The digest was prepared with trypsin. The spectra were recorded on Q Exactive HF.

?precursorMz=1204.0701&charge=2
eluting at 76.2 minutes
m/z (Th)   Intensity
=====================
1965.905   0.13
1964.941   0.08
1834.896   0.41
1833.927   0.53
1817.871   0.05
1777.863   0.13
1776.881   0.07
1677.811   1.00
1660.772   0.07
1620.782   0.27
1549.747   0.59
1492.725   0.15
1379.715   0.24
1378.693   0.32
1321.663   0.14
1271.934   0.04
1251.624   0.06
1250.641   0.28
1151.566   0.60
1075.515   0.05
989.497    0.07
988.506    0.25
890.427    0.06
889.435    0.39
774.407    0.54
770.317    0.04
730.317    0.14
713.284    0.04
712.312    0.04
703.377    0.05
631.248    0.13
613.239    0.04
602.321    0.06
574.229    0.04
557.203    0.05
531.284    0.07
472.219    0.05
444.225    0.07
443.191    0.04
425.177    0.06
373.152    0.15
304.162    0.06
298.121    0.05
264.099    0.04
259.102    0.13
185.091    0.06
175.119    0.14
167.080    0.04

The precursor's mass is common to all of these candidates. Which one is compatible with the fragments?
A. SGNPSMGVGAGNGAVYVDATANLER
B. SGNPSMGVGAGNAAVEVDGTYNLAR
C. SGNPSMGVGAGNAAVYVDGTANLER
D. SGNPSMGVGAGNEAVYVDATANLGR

A: SGNPSMGVGAGNGAVYVDATANLER.

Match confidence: 0.99
Fragment annotation:
ion	m/z
y(1)+	175.119
y(2)+	304.162
y(4)+	531.284
y(5)+	602.321
y(6)+	703.377
y(7)+	774.407
y(8)+	889.435
y(9)+	988.506
y(10)+	1151.566
y(11)+	1250.641
y(12)+	1321.663
y(13)+	1378.693
y(14)+	1492.725
y(15)+	1549.747
y(16)+	1620.782
y(17)+	1677.811
y(18)+	1776.881
y(19)+	1833.927
y(20)+	1964.941
b(3)+	259.102
b(5)+	443.191
b(6)+	574.229
b(7)+	631.248
b(8)+	730.317
y(17)-NH3+	1660.772
b(5)-H2O+	425.177
b(6)-NH3+	557.203
b(7)-H2O+	613.239
b(8)-H2O+	712.312
b(8)-NH3+	713.284
b(9)-NH3+	770.317
PS-H2O internal	167.080
PS internal	185.091
PSMG internal	373.152
PSMGV internal	472.219